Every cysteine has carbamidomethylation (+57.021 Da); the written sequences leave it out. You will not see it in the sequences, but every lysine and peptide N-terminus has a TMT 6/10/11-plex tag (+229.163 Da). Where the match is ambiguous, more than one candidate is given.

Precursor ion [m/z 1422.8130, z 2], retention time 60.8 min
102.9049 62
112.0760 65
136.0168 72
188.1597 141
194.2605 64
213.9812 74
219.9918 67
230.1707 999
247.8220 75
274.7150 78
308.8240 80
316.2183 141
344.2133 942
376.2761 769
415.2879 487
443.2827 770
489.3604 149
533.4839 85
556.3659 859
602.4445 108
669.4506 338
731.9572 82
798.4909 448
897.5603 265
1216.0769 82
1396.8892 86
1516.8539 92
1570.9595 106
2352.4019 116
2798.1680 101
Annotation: 376.2761 = y1, 489.3604 = y2, 602.4445 = y3, 344.2133 = b1, 443.2827 = b2, 556.3659 = b3, 669.4506 = b4, 798.4909 = b5, 897.5603 = b6, 1516.8539 = y11-H2O, 316.2183 = a1, 415.2879 = a2, 230.1707 = intact tag
Candidates:
#1 NVILEVNEAVLTESM[+15.9949]IQNLIK, probability 90%
Modified residues: oxidation on M15 | Formula: C120[13C]8H220N28[15N]2O39S | Calculated mass: 2843.6084 Da | Precursor error: +1.1 ppm | Matched intensity: 82% | Cleavages seen: 9 of 20 | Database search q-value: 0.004 | Protein: Protein diaphanous homolog 1 (Diaph1, O08808) | Protein positions: 859-879 | Species: Mus musculus | Measured neutral mass: 2843.611 Da | Residues whose order the peaks leave open: N7-N18

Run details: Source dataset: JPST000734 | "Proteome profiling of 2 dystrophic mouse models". organism=Mus musculus. The protein sample was treated with trypsin for digestion. The spectra come from Q Exactive, and fragmentation was by HCD.